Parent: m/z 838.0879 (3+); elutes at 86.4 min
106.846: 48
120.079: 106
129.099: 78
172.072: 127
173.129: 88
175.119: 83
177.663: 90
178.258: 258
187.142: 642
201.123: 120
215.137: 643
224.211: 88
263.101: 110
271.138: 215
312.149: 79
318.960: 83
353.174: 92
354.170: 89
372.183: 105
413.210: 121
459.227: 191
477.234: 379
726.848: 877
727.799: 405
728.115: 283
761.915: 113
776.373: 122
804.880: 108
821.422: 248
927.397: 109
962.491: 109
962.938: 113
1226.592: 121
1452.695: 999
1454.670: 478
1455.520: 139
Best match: TLFDITVNGVPEAGNYHASIHEK
Match confidence: highly likely
PTMs: none | Error: +1.0 ppm | Intensity explained: 66% | Bond coverage: 8 of 22 | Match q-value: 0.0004 | Precursor neutral mass: 2511.242 Da | Stretches of unproven order: T1-L2, F3-D4, I5-N8, P11-E12, A13-Y16, H17-I20, H21-K23
Peak assignments:
106.846: 48 ?
120.079: 106 imm. F
129.099: 78 ?
172.072: 127 int NG
173.129: 88 int TV-CO
175.119: 83 ?
177.663: 90 ?
178.258: 258 ?
187.142: 642 a2
201.123: 120 int TV
215.137: 643 b2
224.211: 88 ?
263.101: 110 int FD
271.138: 215 int VNG
312.149: 79 ?
318.960: 83 ?
353.174: 92 ?
354.170: 89 ?
372.183: 105 int TVNG
413.210: 121 y3
459.227: 191 b4-H2O
477.234: 379 b4
726.848: 877 y13++
727.799: 405 ?
728.115: 283 ?
761.915: 113 ?
776.373: 122 y14++
804.880: 108 y15++
821.422: 248 y7
927.397: 109 ?
962.491: 109 ?
962.938: 113 ?
1226.592: 121 y11
1452.695: 999 y13
1454.670: 478 ?
1455.520: 139 ?

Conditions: Sample details: organism: Saccharomyces cerevisiae. Digestion of the proteins employed trypsin. Fragmentation mode: HCD.